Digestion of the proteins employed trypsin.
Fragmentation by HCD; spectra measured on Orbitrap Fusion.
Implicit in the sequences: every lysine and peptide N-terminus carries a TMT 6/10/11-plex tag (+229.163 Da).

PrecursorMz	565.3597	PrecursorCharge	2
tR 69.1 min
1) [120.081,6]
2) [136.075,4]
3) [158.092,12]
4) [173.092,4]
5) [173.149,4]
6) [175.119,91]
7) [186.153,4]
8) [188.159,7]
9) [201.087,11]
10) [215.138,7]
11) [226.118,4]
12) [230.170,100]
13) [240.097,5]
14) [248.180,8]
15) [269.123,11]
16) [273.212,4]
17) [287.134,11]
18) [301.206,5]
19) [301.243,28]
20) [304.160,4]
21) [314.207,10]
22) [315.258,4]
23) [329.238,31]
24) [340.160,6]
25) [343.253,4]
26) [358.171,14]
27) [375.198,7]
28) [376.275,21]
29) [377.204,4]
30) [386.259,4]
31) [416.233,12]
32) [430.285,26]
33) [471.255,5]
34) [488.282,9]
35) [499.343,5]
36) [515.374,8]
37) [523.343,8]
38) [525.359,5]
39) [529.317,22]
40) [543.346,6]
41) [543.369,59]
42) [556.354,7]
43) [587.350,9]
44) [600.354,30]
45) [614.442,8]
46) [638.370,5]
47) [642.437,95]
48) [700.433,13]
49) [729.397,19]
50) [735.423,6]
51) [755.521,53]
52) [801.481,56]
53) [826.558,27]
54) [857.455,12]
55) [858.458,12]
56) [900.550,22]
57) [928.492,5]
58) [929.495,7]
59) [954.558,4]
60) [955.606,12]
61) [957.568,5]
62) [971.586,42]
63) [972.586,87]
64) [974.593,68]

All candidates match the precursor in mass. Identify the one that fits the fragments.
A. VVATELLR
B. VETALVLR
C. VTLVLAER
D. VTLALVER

C, i.e. VTLVLAER. Compare the matched b and y ions: 5 for A, 4 for B, 14 for C and 10 for D.

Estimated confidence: 0.99
Peak identities: 230.170 whole tag, 642.437 b4, 175.119 y1, 543.369 b3, 801.481 y7, 755.521 b5, 329.238 b1, 301.243 a1, 826.558 b6, 430.285 b2, 358.171 y3-NH3, 700.433 y6, 158.092 y1-NH3, 955.606 b7, 287.134 y2-NH3, 201.087 internal-AE, 314.207 internal-TLV, 488.282 y4, 587.350 y5, 515.374 a3, 614.442 a4, 215.138 internal-TL, 375.198 y3, 556.354 precursor-H2O++, 471.255 y4-NH3, 525.359 b3-H2O, 304.160 y2, 173.092 internal-AE-CO